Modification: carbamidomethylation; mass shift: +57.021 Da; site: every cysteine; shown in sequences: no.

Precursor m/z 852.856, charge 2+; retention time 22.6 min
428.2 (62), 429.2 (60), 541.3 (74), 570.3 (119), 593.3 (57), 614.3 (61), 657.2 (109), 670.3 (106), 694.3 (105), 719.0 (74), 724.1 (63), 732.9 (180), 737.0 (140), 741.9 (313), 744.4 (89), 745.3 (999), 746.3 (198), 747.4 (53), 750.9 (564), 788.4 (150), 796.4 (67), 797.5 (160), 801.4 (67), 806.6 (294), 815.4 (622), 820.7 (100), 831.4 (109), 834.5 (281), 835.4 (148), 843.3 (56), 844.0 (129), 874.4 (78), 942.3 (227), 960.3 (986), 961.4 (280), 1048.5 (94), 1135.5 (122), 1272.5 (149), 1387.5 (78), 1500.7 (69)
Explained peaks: y7 745.3, y8 874.4, y10 1048.5, y11 1135.5, b5 570.3, b6 657.2, b7 744.4, b8 831.4, b9 960.3, b12 1272.5, b13 1387.5, b13 2+ 694.3, b14 1500.7, b14 2+ 750.9, b9-H2O 942.3, b14-H2O 2+ 741.9, b15 2+ or y15-H2O 2+ 815.4, p-H2O 2+ 844.0, y7 M+1 746.3
Assignment: GHM[Oxidation]DLSSSEPSQDIEG [very high, 99%]
Modifications: oxidation on M3
Calculated mass: 1703.6945 Da
Bond coverage: 8 of 15
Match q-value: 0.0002
Observed mass: 1703.697 Da
Peptide ends: one end was not made by the enzyme

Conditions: Conditions of this sample: run type: standard; material: synthetic tryptic peptide pool. Fragment spectra were generated by CID and measured on Orbitrap Fusion ETD. Fragment masses are of low resolution, good to about 0.5 m/z. The peptides are synthetic standards.